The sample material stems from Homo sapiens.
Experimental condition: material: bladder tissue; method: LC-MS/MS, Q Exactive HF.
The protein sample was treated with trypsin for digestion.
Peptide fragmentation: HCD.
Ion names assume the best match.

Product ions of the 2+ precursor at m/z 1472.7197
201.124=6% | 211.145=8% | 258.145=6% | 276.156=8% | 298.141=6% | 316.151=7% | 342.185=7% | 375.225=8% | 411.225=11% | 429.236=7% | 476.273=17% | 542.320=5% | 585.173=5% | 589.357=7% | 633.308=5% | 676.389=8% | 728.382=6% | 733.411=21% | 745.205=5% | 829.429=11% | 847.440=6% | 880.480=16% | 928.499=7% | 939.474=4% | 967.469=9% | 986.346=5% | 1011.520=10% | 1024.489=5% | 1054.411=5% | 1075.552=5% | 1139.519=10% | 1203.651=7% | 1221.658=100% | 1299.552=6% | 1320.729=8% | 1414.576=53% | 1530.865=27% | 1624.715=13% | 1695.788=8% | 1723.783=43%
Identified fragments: y_2 = 276.156; y_3 = 375.225; y_4 = 476.273; y_5 = 589.357; y_6 = 676.389; y_7 = 733.411; y_8 = 880.480; y_9 = 1011.520; y_11 = 1221.658; y_12 = 1320.729; y_14 = 1530.865; b_3 = 316.151; b_4 = 429.236; b_5 = 542.320; b_8 = 967.469; b_9 = 1024.489; b_10 = 1139.519; b_11 = 1299.552; b_12 = 1414.576; b_14 = 1624.715; b_15 = 1723.783; y_2-H2O = 258.145; y_11-H2O = 1203.651; b_3-H2O = 298.141; b_4-H2O = 411.225; a_2 = 201.124; a_8 = 939.474; a_15 = 1695.788; PL internal = 211.145; PLM internal = 342.185; PLMFGS internal = 633.308
Top hit: DISILQC(cam)HGDC(cam)DPLVPLMFGSLTVEK
Confidence: 99%
Mods: carbamidomethylation on C7 and carbamidomethylation on C11 | Calculated mass: 2943.4180 Da | Intensity explained: 89% | Cleavages seen: 18 of 25 | Source protein: Acyl-protein thioesterase 1 (LYPLA1, O75608) | Position in protein: 163-188 | Protein's organism: Homo sapiens | Order taken from the database: D1-S3, Q6-H8, P13-L14, P16-L17, E25-K26